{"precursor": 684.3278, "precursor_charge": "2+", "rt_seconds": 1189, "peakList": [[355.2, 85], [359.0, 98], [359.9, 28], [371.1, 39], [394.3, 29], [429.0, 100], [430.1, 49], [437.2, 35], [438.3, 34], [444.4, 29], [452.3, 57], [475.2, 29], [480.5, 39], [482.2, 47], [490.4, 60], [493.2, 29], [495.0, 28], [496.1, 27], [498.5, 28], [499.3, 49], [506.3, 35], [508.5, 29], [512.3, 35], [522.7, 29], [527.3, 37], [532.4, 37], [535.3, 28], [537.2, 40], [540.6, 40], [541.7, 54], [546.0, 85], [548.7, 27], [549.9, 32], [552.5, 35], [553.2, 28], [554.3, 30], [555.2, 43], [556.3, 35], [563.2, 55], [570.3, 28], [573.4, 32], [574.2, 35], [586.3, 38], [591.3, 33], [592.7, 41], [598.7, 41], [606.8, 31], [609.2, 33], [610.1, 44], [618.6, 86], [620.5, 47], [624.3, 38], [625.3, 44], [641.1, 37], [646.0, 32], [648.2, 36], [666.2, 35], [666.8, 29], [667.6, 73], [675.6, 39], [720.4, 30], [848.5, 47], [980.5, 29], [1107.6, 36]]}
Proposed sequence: HQKPTQQMQQGG, 0.99
Modified residues: none | Mass error: -0.1 ppm | Matched intensity: 10% | Bond coverage: 4 of 11 | Precursor neutral mass: 1366.641 Da | Residues whose order the peaks leave open: H1-K3, P4-Q6, M8-Q9, Q10-G12
Fragment matches: 371.1: y4-H2O, 394.3: b3, 648.2: y6, 675.6: prec-H2O^2, 720.4: b6, 848.5: b7, 1107.6: b9

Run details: Experimental condition: organism: enrichment culture (Acetobacterium wieringae and Comamonas sp.); material: cells; medium: H2/bicarbonate minimal medium; treatment: isoprene; time: 10 days. Proteolytic enzyme: trypsin. Spectra were recorded on Orbitrap Fusion Lumos using HCD fragmentation. Fragment m/z values are accurate only to about 0.5.